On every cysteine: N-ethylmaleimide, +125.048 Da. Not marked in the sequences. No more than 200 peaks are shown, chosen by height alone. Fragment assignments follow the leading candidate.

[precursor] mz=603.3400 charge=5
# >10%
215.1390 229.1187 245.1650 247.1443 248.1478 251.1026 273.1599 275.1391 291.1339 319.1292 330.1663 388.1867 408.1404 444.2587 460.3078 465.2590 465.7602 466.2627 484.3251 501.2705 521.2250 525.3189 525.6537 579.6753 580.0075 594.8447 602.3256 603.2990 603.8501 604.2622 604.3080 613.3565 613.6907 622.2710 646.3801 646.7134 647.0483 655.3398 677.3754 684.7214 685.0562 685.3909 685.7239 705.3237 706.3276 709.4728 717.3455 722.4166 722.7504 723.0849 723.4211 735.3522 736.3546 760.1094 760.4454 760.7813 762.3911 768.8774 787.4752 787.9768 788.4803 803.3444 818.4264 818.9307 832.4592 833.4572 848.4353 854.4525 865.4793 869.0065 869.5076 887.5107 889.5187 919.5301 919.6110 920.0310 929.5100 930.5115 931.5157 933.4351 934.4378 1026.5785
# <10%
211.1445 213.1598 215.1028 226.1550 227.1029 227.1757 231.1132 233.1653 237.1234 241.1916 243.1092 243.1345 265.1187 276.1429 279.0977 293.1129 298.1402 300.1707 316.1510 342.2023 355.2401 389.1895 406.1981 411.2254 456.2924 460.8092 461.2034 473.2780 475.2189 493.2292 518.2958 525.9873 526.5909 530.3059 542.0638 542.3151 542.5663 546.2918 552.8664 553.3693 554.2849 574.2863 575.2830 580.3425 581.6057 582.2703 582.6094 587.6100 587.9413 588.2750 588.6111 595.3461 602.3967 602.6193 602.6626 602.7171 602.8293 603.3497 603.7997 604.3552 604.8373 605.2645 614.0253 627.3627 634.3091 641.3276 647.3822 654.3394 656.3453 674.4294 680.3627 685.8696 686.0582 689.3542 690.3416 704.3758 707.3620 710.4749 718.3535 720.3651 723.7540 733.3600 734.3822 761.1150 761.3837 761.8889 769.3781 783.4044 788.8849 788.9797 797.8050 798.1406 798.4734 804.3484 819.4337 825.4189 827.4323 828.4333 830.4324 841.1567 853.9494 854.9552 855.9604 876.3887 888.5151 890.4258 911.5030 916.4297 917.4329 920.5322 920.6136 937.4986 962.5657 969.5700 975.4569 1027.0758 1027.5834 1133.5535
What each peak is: 484.3251 y4, 709.4728 y6, 355.2401 y6 2+, 919.6110 y8, 460.3078 y8 2+, 552.8664 y10 2+, 674.4294 y12 2+, 787.4752 y14 2+, 525.3189 y14 3+, 869.0065 y15 2+, 579.6753 y15 3+, 919.5301 y16 2+, 613.3565 y16 3+, 646.3801 y17 3+, 1026.5785 y18 2+, 684.7214 y18 3+, 722.4166 y19 3+, 760.1094 y20 3+, 797.8050 y21 3+, 215.1390 b2, 330.1663 b3, 493.2292 b4, 622.2710 b5, 735.3522 b6, 848.4353 b7, 475.2189 b4-H2O, 717.3455 b6-H2O, 830.4324 b7-H2O, 707.3620 a6, 298.1402 int DVT-H2O, 316.1510 int DVT, 342.2023 int IID, 388.1867 int YEL-H2O, 406.1981 int YEL, 408.1404 int DYE, 521.2250 int LDYE, 655.3398 int PEKDGK, 389.1895 int YEL-H2O isotope, 460.8092 y8 2+ isotope, 525.6537 y14 3+ isotope, 525.9873 y14 3+ 2nd isotope, 553.3693 y10 2+ isotope, 580.0075 y15 3+ isotope, 580.3425 y15 3+ 2nd isotope, 613.6907 y16 3+ isotope, 614.0253 y16 3+ 2nd isotope, 646.7134 y17 3+ isotope, 647.0483 y17 3+ 2nd isotope, 647.3822 y17 3+ 3rd isotope, 656.3453 int PEKDGK isotope, 685.0562 y18 3+ isotope, 685.3909 y18 3+ 2nd isotope, 685.7239 y18 3+ 3rd isotope, 710.4749 y6 isotope, 718.3535 b6-H2O isotope, 722.7504 y19 3+ isotope, 723.0849 y19 3+ 2nd isotope, 723.4211 y19 3+ 3rd isotope, 736.3546 b6 isotope, 760.4454 y20 3+ isotope, 760.7813 y20 3+ 2nd isotope, 761.1150 y20 3+ 3rd isotope, 787.9768 y14 2+ isotope, 788.4803 y14 2+ 2nd isotope, 788.9797 y14 2+ 3rd isotope, 798.1406 y21 3+ isotope, 798.4734 y21 3+ 2nd isotope, 869.5076 y15 2+ isotope, 920.0310 y16 2+ isotope, 920.5322 y16 2+ 2nd isotope, 920.6136 y8 isotope, 1027.0758 y18 2+ isotope, 1027.5834 y18 2+ 2nd isotope
Shortlist:
#1 TLDYELIIDVTYPEKDGKPLPKPVIR | 99%
Mods: none
Molecular formula: C140H226N32O41
Monoisotopic mass: 3011.6583 Da
Error: +1.8 ppm
Share of listed intensity explained: 48%
Protein: RT02653p (Pvr-RA, C4IXZ5)
Protein's organism: Drosophila melanogaster
Precursor neutral mass: 3011.664 Da
Order taken from the database: T1-L2, P13-E14, K15-D16, G17-K18, P19-L20, P21-K22, P23-R26

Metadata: The biological material was derived from Drosophila melanogaster. Conditions of this sample: strain: S2R+; material: cells; genotype: control knockdown (lacZ dsRNA). Digestion was done with trypsin. MS instrument: Q Exactive Plus | fragmentation: HCD.